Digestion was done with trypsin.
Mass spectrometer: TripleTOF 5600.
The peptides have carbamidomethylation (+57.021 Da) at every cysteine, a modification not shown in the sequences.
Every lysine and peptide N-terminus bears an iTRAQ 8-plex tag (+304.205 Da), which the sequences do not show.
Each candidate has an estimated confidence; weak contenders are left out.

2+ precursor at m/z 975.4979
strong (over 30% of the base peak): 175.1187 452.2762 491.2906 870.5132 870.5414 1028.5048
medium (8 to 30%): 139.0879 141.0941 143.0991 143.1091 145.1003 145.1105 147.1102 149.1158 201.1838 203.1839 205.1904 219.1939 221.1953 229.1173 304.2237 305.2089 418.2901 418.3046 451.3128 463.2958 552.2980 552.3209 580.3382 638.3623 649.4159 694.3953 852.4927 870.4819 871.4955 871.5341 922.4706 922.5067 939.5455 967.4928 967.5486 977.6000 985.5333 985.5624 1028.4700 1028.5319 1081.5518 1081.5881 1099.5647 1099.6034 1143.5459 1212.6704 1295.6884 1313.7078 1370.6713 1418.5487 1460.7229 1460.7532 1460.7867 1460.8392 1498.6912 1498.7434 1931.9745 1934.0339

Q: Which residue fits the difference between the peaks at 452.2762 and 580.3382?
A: The peaks are 128.0620 apart, matching glutamine (Q) with residue mass 128.0586.

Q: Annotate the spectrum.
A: y1 = 175.1187 | b1 = 452.2762 | y4 = 552.3209 | b2 = 580.3382 | b3 = 694.3953 | b5 = 922.5067 | y8 = 1028.5048 | y9 = 1143.5459 | y11 = 1370.6713 | y12 = 1498.6912

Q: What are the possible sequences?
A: FQNLDFAEEIYTR 0.99

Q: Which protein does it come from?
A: Guanine deaminase (GDA, A0ABI7ZYE9), residues 114 to 126.

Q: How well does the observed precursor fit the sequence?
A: Referenced to the computed m/z of 975.4991, the error is -1.3 ppm.

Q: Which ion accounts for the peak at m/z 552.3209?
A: Identity of m/z 552.3209: y4 - the last 4 residues (IYTR), charge 1+.